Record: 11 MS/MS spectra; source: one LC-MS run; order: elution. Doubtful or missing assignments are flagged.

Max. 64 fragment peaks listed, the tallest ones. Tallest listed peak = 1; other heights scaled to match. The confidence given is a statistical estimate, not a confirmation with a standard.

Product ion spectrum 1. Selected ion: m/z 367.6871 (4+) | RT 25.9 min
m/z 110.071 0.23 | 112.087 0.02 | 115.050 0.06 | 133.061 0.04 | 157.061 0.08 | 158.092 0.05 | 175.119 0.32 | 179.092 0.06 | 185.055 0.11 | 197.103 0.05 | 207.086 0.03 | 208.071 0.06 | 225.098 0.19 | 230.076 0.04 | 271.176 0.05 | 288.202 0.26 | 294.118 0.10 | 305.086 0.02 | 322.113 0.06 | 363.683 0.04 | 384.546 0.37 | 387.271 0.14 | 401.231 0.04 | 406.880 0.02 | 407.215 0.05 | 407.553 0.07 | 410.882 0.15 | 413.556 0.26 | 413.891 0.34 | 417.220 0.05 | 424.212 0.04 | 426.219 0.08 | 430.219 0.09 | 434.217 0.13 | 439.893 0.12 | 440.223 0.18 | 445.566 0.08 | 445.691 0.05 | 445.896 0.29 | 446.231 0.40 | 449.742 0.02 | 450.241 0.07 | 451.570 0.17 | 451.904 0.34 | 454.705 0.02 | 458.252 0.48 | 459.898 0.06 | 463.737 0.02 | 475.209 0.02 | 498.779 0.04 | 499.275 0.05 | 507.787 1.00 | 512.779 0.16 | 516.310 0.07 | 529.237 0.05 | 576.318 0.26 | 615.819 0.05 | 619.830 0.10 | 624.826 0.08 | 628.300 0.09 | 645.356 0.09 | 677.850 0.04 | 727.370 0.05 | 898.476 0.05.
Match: NN[Deamidated]SHVNREEVIR
Confidence in the match: 0.60
Competing matches: N[Deamidated]NSHVNREEVIR (0.40)
The doubt is over which residue is modified.
Protein's organism: Homo sapiens
Measured neutral mass: 1466.719 Da
Matched peaks, assuming the first:
110.071 → H immonium
112.087 → R-NH3 immonium
158.092 → y_1-NH3
175.119 → y_1
197.103 → int. SH-CO
207.086 → int. SH-H2O
225.098 → int. SH
230.076 → b_2
271.176 → y_2-NH3
288.202 → y_2
384.546 → y_9³⁺
387.271 → y_3
401.231 → y_6²⁺
413.556 → y_10³⁺
413.891 → y_10³⁺ 13C
449.742 → y_7-NH3²⁺
458.252 → y_7²⁺
498.779 → y_8-H2O²⁺
499.275 → y_8-NH3²⁺
507.787 → y_8²⁺
516.310 → y_4
529.237 → int. NREE
576.318 → y_9²⁺
619.830 → y_10²⁺
645.356 → y_5
898.476 → y_7-NH3

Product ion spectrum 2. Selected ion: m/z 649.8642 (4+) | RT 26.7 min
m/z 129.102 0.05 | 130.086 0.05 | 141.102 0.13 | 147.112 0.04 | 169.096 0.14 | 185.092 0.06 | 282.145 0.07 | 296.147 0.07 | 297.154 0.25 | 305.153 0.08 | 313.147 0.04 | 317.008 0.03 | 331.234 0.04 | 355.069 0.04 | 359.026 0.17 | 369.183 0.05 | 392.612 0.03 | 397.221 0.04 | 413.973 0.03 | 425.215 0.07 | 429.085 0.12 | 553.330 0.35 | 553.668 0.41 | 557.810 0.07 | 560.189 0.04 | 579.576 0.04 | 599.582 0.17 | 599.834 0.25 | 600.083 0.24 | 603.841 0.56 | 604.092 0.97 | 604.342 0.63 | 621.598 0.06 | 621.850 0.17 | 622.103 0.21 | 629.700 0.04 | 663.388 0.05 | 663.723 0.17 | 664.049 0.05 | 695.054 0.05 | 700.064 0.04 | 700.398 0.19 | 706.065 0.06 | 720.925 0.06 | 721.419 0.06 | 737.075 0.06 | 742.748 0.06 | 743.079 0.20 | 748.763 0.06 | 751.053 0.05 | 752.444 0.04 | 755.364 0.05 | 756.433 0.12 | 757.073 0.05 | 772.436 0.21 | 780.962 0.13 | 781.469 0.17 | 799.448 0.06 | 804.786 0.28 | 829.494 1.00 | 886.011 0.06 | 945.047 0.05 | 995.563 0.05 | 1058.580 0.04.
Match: [Acetyl]-AAPAQQTTQPGGGKRKGKAQYVLAK
Confidence in the match: 0.99
Formula: C113H190N36O34
Monoisotopic mass: 2595.4245 Da
Mass error: +1.2 ppm
Protein's organism: Homo sapiens
Measured neutral mass: 2595.428 Da
Matched peaks:
129.102 → y_1-H2O
130.086 → y_1-NH3
147.112 → y_1
185.092 → b_2
282.145 → b_3
297.154 → int. PAQ
331.234 → y_3
397.221 → int. PGGGK
425.215 → int. PAQQ
553.330 → y_10²⁺
579.576 → y_22⁴⁺
603.841 → y_23⁴⁺
604.092 → y_23⁴⁺ 13C
604.342 → y_23⁴⁺ 13C2
621.598 → y_24⁴⁺
621.850 → y_24⁴⁺ 13C
622.103 → y_24⁴⁺ 13C2
629.700 → y_18³⁺
663.388 → y_19³⁺
706.065 → y_20³⁺
721.419 → y_6
748.763 → y_21³⁺
772.436 → y_22³⁺
780.962 → y_15²⁺
781.469 → y_15²⁺ 13C
804.786 → y_23³⁺
829.494 → y_16²⁺

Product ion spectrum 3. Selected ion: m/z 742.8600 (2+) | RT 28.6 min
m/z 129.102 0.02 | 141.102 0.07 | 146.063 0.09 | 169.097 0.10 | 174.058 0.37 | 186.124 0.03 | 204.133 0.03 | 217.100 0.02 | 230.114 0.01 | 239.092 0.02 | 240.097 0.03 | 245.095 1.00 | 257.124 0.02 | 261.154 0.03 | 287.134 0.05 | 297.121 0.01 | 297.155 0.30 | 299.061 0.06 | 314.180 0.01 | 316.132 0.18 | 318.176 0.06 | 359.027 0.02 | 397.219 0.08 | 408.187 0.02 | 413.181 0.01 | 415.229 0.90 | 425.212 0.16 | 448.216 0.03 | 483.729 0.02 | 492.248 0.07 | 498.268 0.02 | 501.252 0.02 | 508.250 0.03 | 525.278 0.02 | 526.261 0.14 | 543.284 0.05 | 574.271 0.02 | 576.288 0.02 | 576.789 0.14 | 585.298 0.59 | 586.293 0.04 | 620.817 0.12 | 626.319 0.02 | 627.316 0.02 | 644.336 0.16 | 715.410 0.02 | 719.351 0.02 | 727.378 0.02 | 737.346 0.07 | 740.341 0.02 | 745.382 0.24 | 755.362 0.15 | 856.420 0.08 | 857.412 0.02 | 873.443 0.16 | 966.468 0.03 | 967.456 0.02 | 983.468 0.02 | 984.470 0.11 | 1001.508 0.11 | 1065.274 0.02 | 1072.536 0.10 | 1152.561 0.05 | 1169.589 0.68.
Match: [Acetyl]-MAAPAQQTTQPGGGK
Confidence in the match: 0.99
Formula: C61H101N19O22S
Monoisotopic mass: 1483.7089 Da
Mass error: -2.3 ppm
Protein's organism: Homo sapiens
Measured neutral mass: 1483.705 Da
Matched peaks:
129.102 → y_1-H2O
141.102 → int. AP-CO
146.063 → a_1
169.097 → int. AP
174.058 → b_1
186.124 → y_2-H2O
204.133 → y_2
217.100 → a_2
230.114 → int. QT
245.095 → b_2
257.124 → int. QQ
261.154 → y_3
297.155 → int. PAQ
316.132 → b_3
318.176 → y_4
413.181 → b_4
415.229 → y_5
425.212 → int. PAQQ
492.248 → y_10-H2O²⁺
501.252 → y_10²⁺
526.261 → y_6-NH3
543.284 → y_6
576.288 → y_12-H2O²⁺
576.789 → y_12-NH3²⁺
585.298 → y_12²⁺
620.817 → y_13²⁺
626.319 → y_7-H2O
627.316 → y_7-NH3
644.336 → y_7
727.378 → y_8-H2O
740.341 → b_7
745.382 → y_8
856.420 → y_9-NH3
873.443 → y_9
984.470 → y_10-NH3
1001.508 → y_10
1072.536 → y_11
1152.561 → y_12-NH3
1169.589 → y_12

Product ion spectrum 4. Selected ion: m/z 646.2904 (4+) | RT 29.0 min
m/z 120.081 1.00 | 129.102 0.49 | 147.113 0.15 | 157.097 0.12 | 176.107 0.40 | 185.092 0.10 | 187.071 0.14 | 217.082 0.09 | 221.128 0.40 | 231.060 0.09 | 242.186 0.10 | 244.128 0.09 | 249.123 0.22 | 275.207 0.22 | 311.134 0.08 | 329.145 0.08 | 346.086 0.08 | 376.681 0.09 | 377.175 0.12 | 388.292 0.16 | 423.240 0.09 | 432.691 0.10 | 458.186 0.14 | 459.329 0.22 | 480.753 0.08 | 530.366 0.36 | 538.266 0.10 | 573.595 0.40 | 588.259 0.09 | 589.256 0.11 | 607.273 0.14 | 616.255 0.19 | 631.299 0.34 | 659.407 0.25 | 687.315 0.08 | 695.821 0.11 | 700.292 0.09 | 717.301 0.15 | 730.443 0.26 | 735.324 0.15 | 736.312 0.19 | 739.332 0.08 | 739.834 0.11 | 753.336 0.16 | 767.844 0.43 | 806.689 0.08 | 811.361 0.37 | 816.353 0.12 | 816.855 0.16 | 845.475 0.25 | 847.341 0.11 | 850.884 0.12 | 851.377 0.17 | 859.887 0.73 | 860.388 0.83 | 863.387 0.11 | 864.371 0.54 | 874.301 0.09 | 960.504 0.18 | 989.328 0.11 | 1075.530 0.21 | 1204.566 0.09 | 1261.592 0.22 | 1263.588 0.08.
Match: FTDKDQ[Deamidated]QPSGSEGEDDDAEAALKK
Confidence in the match: 0.55
Competing matches: FTDKDQQ[Deamidated]PSGSEGEDDDAEAALKK (0.40)
The doubt is over which residue is modified.
Protein's organism: Homo sapiens
Measured neutral mass: 2581.132 Da
Matched peaks, assuming the first:
120.081 → F immonium
129.102 → y_1-H2O
147.113 → y_1
157.097 → int. PS-CO
185.092 → int. PS
187.071 → int. EG
217.082 → int. TD
221.128 → a_2
231.060 → int. DD
242.186 → int. LK
244.128 → int. DK
249.123 → b_2
275.207 → y_2
329.145 → int. PSGS
346.086 → int. DDD
388.292 → y_3
423.240 → y_8²⁺
432.691 → b_7²⁺
458.186 → int. PSGSE
459.329 → y_4
480.753 → y_9²⁺
530.366 → y_5
538.266 → y_10²⁺
573.595 → y_17³⁺
589.256 → b_5-H2O
607.273 → b_5
631.299 → y_12²⁺
659.407 → y_6
695.821 → y_13²⁺
730.443 → y_7
736.312 → b_6
739.332 → y_14²⁺
739.834 → y_14²⁺ 13C
767.844 → y_15²⁺
811.361 → y_16²⁺
845.475 → y_8
847.341 → b_7-NH3
850.884 → y_17-H2O²⁺
851.377 → y_17-NH3²⁺
859.887 → y_17²⁺
860.388 → y_17²⁺ 13C
864.371 → b_7
960.504 → y_9
1075.530 → y_10
1204.566 → y_11
1261.592 → y_12

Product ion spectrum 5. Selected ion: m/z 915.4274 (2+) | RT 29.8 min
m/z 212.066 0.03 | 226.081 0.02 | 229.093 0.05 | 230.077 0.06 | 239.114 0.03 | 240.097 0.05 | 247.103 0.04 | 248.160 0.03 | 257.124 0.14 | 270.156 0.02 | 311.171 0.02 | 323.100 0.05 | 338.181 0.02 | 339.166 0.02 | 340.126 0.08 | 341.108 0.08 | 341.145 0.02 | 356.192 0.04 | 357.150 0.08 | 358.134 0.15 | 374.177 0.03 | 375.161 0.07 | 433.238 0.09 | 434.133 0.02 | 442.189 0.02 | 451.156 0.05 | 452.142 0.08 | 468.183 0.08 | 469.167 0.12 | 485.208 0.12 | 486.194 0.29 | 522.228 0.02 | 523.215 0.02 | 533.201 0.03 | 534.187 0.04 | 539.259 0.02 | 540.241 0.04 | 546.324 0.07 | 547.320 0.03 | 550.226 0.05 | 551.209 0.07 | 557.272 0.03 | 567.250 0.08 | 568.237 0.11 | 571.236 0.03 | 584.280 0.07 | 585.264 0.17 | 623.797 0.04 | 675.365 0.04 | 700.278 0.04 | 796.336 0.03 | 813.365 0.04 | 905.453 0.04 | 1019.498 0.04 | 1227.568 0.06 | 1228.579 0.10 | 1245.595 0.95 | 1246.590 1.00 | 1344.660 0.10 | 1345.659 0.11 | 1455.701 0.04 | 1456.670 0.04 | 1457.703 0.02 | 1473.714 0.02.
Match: NN[Deamidated]QQVPENTEELGQTK
Confidence in the match: 0.40
Competing matches: NNQ[Deamidated]QVPENTEELGQTK (0.35); NNQQ[Deamidated]VPENTEELGQTK (0.15); N[Deamidated]NQQVPENTEELGQTK (0.10)
The doubt is over which residue is modified.
Protein's organism: Homo sapiens
Measured neutral mass: 1828.840 Da
Matched peaks, assuming the first:
212.066 → b_2-H2O
230.077 → b_2
248.160 → y_2
257.124 → int. QQ
340.126 → b_3-H2O
341.108 → b_3-NH3
341.145 → int. PEN
356.192 → int. QQV
358.134 → b_3
433.238 → y_4
442.189 → int. PENT
468.183 → b_4-H2O
469.167 → b_4-NH3
486.194 → b_4
546.324 → y_5
567.250 → b_5-H2O
568.237 → b_5-NH3
571.236 → int. PENTE
585.264 → b_5
675.365 → y_6
700.278 → int. PENTEE
905.453 → y_8
1019.498 → y_9
1245.595 → y_11
1246.590 → y_11 13C
1344.660 → y_12
1345.659 → y_12 13C
1455.701 → y_13-NH3

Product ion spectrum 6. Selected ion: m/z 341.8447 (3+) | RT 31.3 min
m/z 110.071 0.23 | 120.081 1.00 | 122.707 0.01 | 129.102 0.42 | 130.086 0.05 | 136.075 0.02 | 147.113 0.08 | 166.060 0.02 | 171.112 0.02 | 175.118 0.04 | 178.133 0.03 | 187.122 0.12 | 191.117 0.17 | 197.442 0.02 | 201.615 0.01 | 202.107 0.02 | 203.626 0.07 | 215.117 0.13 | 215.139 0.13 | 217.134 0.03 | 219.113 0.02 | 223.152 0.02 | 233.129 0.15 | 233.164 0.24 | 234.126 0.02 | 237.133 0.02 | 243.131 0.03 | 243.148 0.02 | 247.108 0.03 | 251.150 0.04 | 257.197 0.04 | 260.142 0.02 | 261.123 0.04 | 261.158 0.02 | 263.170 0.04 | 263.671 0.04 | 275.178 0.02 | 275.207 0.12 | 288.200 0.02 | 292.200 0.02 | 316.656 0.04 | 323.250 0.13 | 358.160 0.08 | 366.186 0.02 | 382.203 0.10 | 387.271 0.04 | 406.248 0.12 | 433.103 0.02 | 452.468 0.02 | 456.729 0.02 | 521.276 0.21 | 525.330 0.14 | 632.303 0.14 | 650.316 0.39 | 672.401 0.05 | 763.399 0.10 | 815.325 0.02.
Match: [Acetyl]-AFLEDMKK
Confidence in the match: 0.99
Formula: C46H74N10O14S
Monoisotopic mass: 1022.5107 Da
Mass error: +1.6 ppm
Protein's organism: Homo sapiens
Measured neutral mass: 1022.512 Da
Matched peaks:
120.081 → F immonium
129.102 → y_1-H2O
130.086 → y_1-NH3
147.113 → y_1
203.626 → y_3²⁺
215.139 → int. LE-CO
233.129 → a_2
233.164 → int. FL-CO
243.131 → int. LE
257.197 → y_2-H2O
260.142 → int. MK
261.123 → b_2
261.158 → int. FL
275.207 → y_2
316.656 → y_5-H2O²⁺
358.160 → int. LED
382.203 → y_6²⁺
406.248 → y_3
521.276 → y_4
632.303 → y_5-H2O
650.316 → y_5
763.399 → y_6

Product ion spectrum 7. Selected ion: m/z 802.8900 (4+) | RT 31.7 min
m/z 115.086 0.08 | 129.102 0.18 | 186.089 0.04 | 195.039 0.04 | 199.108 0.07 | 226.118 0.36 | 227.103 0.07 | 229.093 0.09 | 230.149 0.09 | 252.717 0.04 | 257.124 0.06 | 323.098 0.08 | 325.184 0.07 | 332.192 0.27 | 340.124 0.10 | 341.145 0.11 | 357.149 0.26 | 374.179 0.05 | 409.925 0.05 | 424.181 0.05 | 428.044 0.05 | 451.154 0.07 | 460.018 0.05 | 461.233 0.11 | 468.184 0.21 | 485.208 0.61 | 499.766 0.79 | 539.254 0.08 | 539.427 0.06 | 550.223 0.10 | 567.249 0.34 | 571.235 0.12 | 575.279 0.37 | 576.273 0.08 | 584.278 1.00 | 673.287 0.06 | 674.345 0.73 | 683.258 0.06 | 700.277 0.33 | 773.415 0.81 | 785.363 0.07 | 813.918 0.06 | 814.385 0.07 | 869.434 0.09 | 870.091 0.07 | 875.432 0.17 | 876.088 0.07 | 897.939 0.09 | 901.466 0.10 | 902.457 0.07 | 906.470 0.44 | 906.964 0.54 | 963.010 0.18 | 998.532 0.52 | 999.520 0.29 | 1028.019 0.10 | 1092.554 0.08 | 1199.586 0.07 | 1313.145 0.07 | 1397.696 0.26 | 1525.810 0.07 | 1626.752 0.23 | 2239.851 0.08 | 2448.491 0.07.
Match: NNQQVPEN[Deamidated]TEELGQTKPTSNPQVVNEGGAK
Confidence in the match: 0.75
Competing matches: NNQQVPENTEELGQ[Deamidated]TKPTSNPQVVNEGGAK (0.15); NNQQVPENTEELGQTKPTSNPQVVNEGGAK isolated at M+1 (0.05)
Protein's organism: Homo sapiens
Measured neutral mass: 3207.531 Da
Matched peaks, assuming the first:
129.102 → y_1-H2O
186.089 → int. GQ
199.108 → int. PT
226.118 → int. PQ
227.103 → int. PE
229.093 → b_2
230.149 → int. TK
257.124 → int. QQ
325.184 → int. QVP
332.192 → y_4
340.124 → b_3-NH3
357.149 → b_3
461.233 → y_5
468.184 → b_4-NH3
485.208 → b_4
499.766 → y_10²⁺
567.249 → b_5-NH3
575.279 → y_6
584.278 → b_5
674.345 → y_7
773.415 → y_8
813.918 → y_16²⁺
869.434 → y_17-NH3²⁺
897.939 → y_18-NH3²⁺
901.466 → y_9
906.470 → y_18²⁺
963.010 → y_19²⁺
998.532 → y_10
1199.586 → y_12
1313.145 → y_25²⁺
1397.696 → y_14
1525.810 → y_15

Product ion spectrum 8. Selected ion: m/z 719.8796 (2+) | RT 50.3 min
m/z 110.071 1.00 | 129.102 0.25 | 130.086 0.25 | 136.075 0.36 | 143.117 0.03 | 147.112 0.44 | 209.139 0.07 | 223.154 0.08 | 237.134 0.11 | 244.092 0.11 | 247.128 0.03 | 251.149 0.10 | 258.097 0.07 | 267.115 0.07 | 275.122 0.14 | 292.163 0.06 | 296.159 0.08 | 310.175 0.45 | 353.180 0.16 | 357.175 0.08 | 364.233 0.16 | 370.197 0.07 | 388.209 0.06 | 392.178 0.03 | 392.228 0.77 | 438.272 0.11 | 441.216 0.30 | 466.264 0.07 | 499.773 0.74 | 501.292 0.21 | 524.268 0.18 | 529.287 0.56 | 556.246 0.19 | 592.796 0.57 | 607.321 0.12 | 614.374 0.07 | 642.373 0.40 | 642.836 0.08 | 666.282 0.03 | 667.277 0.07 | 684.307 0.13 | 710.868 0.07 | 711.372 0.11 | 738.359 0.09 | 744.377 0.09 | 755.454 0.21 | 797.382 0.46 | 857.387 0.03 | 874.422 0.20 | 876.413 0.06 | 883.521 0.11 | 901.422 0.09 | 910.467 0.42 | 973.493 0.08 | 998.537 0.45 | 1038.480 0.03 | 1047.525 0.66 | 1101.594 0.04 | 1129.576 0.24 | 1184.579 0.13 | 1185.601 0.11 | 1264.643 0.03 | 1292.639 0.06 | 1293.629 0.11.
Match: [Acetyl]-LVHHILQDMYK
Confidence in the match: 0.99
Formula: C66H103N17O17S
Monoisotopic mass: 1437.7439 Da
Mass error: +0.5 ppm
Protein's organism: Homo sapiens
Measured neutral mass: 1437.745 Da
Matched peaks:
110.071 → H immonium
129.102 → y_1-H2O
130.086 → y_1-NH3
136.075 → Y immonium
147.112 → y_1
209.139 → int. VH-CO
223.154 → int. HI-CO
237.134 → int. VH
244.092 → int. QD
247.128 → int. HH-CO
251.149 → int. HI
275.122 → int. HH
292.163 → y_2-H2O
310.175 → y_2
357.175 → int. LQD
364.233 → a_3
388.209 → int. HHI
392.228 → b_3
441.216 → y_3
499.773 → b_8²⁺
501.292 → a_4
524.268 → y_8²⁺
529.287 → b_4
556.246 → y_4
592.796 → y_9²⁺
614.374 → a_5
642.373 → b_5
667.277 → y_5-NH3
684.307 → y_5
710.868 → precursor-H2O²⁺
711.372 → precursor-H2O²⁺ 13C
755.454 → b_6
797.382 → y_6
910.467 → y_7
998.537 → b_8
1047.525 → y_8
1129.576 → b_9
1184.579 → y_9
1264.643 → a_10
1292.639 → b_10

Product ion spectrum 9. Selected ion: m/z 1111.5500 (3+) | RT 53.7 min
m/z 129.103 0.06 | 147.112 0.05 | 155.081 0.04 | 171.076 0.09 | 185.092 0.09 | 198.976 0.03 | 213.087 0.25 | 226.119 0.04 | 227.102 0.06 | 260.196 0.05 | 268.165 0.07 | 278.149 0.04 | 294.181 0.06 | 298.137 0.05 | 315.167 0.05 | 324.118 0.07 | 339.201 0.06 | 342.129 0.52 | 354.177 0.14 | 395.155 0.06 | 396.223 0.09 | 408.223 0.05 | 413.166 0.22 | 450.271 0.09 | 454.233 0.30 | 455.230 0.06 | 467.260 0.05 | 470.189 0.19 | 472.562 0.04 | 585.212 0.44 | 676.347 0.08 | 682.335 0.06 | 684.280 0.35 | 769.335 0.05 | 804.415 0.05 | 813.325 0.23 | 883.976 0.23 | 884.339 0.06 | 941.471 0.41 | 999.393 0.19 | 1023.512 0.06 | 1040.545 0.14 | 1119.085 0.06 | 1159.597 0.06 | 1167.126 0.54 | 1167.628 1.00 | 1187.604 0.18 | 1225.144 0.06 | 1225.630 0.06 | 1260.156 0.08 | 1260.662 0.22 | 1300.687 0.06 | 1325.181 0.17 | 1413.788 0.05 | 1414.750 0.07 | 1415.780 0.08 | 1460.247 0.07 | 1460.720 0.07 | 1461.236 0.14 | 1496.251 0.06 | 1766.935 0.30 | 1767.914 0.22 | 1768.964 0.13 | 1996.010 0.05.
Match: DPEAGDVEADPGLADLPQQLLFVHQGETELK isolated at M+1
Confidence in the match: 0.85
Formula: C146H227N37O52
Monoisotopic mass: 3330.6256 Da
Protein's organism: Homo sapiens
Measured neutral mass: 3331.628 Da (M+1 peak)
Matched peaks:
129.103 → y_1-H2O
147.112 → y_1
155.081 → int. PG
185.092 → a_2
213.087 → b_2
226.119 → int. PQ
227.102 → int. PE
260.196 → y_2
268.165 → int. PGL
298.137 → int. PEA
324.118 → b_3-H2O
339.201 → int. LPQ
342.129 → b_3
354.177 → int. PQQ
395.155 → b_4-H2O
413.166 → b_4
454.233 → int. DLPQ
467.260 → int. LPQQ
470.189 → b_5
585.212 → b_6
676.347 → y_6
684.280 → b_7
804.415 → y_7
813.325 → b_8
883.976 → y_15²⁺
941.471 → y_8
999.393 → b_10
1023.512 → y_9-NH3
1040.545 → y_9
1167.126 → y_21²⁺
1167.628 → y_21²⁺ 13C
1187.604 → y_10
1260.156 → y_23²⁺
1260.662 → y_23²⁺ 13C
1300.687 → y_11
1413.788 → y_12
1460.247 → y_27²⁺
1766.935 → y_15

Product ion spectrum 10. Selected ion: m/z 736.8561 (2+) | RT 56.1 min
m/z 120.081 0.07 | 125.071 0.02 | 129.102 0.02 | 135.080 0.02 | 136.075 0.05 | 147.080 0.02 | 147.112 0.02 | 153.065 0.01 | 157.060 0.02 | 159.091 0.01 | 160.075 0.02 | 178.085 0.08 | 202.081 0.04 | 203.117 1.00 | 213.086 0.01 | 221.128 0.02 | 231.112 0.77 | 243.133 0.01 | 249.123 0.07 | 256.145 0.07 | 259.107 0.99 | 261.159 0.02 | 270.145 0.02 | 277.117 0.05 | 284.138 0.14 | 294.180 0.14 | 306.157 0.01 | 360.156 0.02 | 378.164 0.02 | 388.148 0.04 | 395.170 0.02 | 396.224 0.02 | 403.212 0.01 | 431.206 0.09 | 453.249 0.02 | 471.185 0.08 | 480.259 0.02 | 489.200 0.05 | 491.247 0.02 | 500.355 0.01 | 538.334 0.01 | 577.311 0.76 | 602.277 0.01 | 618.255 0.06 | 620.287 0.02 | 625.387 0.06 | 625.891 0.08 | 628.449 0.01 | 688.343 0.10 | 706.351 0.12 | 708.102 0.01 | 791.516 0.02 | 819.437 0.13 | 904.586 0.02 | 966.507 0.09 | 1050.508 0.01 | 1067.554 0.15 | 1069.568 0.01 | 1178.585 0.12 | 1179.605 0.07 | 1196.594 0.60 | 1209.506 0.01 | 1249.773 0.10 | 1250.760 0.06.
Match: [Acetyl]-YAETFLEPWFK
Confidence in the match: 0.99
Formula: C74H97N13O19
Monoisotopic mass: 1471.7024 Da
Mass error: -3.2 ppm
Protein's organism: Homo sapiens
Measured neutral mass: 1471.698 Da
Matched peaks:
120.081 → F immonium
129.102 → y_1-H2O
136.075 → Y immonium
147.112 → y_1
159.091 → W immonium
178.085 → a_1
243.133 → int. LE
249.123 → a_2
256.145 → int. PW-CO
259.107 → b_2-H2O
261.159 → int. FL
277.117 → b_2
284.138 → int. PW
294.180 → y_2
378.164 → a_3
388.148 → b_3-H2O
431.206 → int. PWF
480.259 → y_3
489.200 → b_4-H2O
491.247 → int. ETFL
577.311 → y_4
688.343 → y_5-H2O
706.351 → y_5
819.437 → y_6
966.507 → y_7
1067.554 → y_8
1178.585 → y_9-H2O
1196.594 → y_9

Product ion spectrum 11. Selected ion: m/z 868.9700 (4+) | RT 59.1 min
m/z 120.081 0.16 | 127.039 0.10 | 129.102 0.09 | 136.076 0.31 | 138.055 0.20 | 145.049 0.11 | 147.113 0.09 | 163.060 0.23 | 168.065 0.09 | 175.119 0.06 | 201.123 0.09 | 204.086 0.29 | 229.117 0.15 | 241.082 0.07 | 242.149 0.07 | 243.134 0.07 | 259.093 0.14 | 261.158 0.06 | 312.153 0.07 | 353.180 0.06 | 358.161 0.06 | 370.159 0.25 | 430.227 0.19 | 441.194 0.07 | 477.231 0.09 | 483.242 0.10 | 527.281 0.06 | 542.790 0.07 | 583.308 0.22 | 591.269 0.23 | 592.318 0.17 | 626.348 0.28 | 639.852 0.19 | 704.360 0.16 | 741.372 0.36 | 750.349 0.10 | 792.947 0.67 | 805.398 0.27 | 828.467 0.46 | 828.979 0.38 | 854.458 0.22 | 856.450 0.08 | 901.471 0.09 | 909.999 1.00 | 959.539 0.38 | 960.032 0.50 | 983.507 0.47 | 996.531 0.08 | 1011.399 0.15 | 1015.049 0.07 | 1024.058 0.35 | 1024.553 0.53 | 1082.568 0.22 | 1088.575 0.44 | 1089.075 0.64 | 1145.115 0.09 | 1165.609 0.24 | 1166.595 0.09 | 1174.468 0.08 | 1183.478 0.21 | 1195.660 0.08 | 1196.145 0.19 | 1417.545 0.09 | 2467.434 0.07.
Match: [Acetyl]-GSDIIVDLEVTLEEVYAGNFVEVVRNKPVAR
Confidence in the match: 0.90
Formula: C155H250N40O50
Monoisotopic mass: 3471.8249 Da
Mass error: +7.5 ppm
Protein's organism: Homo sapiens
Measured neutral mass: 3471.851 Da
Matched peaks:
120.081 → F immonium
136.076 → Y immonium
175.119 → y_1
358.161 → int. DLE
792.947 → y_14²⁺
828.467 → y_15²⁺
909.999 → y_16²⁺
959.539 → y_17²⁺
960.032 → y_17²⁺ 13C
1015.049 → y_18-H2O²⁺
1024.058 → y_18²⁺
1024.553 → y_18²⁺ 13C
1088.575 → y_19²⁺
1089.075 → y_19²⁺ 13C
1145.115 → y_20²⁺
1166.595 → b_11-H2O
1195.660 → y_21²⁺

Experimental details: The sample derives from Homo sapiens. Digestion of the proteins employed trypsin. How were the ions fragmented? By HCD.